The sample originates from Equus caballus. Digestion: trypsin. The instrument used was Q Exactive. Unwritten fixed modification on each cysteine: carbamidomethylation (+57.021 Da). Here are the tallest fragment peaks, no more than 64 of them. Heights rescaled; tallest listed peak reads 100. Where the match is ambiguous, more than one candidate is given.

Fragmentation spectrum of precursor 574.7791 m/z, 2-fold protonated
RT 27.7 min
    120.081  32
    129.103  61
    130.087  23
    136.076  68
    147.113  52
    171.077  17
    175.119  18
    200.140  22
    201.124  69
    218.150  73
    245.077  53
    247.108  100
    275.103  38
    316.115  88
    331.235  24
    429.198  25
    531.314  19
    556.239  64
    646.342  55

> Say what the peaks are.
* 147.113 = y1 +K
* 218.150 = y2 +A
* 331.235 = y3 +I
* 531.314 = y5 +EA
* 646.342 = y6 +D
* 275.103 = b2 +[-17.0265]-QY
* 129.103 = y1-H2O
* 130.087 = y1-NH3
* 200.140 = y2-H2O
* 201.124 = y2-NH3
* 247.108 = a2
* 245.077 = internal DE
* 316.115 = internal DEA
* 429.198 = internal IDEA
* 136.076 = immonium Y

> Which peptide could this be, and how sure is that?
1. [-17.0265]-QYDIDEAIAK: 0.99

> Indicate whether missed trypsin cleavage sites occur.
No missed cleavages.

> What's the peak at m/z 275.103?
The ion observed at m/z 275.103 is b2. It represents the first 2 residues (QY), charge 1+.

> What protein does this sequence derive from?
Plectin (PLEC, A0A9L0RSR0), residues 4432 to 4441.

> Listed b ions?
b2.